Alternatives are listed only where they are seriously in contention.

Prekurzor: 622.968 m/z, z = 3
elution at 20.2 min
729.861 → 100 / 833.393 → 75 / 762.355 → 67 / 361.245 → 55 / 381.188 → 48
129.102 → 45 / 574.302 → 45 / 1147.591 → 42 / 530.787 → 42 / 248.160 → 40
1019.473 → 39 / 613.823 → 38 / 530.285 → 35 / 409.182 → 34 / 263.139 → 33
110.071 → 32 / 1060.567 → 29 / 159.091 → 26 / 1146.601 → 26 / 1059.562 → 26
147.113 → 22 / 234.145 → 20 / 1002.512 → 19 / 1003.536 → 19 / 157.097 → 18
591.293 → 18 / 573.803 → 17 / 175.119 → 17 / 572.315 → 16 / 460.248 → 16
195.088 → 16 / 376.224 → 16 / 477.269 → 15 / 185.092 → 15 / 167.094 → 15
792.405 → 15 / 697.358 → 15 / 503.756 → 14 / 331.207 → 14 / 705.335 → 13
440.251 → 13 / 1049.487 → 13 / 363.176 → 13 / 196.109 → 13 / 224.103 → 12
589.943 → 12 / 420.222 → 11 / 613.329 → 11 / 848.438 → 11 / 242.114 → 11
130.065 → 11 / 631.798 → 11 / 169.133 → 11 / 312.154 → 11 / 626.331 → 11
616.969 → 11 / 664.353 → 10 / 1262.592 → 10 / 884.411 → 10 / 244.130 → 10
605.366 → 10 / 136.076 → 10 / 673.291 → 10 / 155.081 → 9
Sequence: VDGHPVDKWAGNMEGVR (prob. 99%)
Calculated monoisotopic mass: 1865.8843 Da; Bond coverage: 11 of 16; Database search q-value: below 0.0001; Species: Akkermansia muciniphila; Measured neutral mass: 1865.882 Da
Assignments: 110.071 [H immonium], 159.091 [W immonium], 175.119 [y1], 244.130 [a3], 312.154 [PVD internal], 331.207 [y3], 381.188 [a4], 409.182 [b4], 440.251 [PVDK internal], 460.248 [y4], 589.943 [y16+++], 591.293 [y5], 616.969 [prec-H2O+++], 626.331 [PVDKW internal], 631.798 [y11++], 705.335 [y6], 729.861 [y13++], 762.355 [y7], 833.393 [y8], 884.411 [y16++], 1019.473 [y9], 1262.592 [y11]

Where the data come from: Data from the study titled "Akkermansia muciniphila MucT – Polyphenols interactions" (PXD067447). The sample is from Akkermansia muciniphila ATCC BAA-835. Conditions of this sample: strain: MucT (ATCC BAA-835); material: cells; medium: basal medium; treatment: vehicle control; time: 12 h. Digested with trypsin. Instrument: Orbitrap Exploris 480, HCD.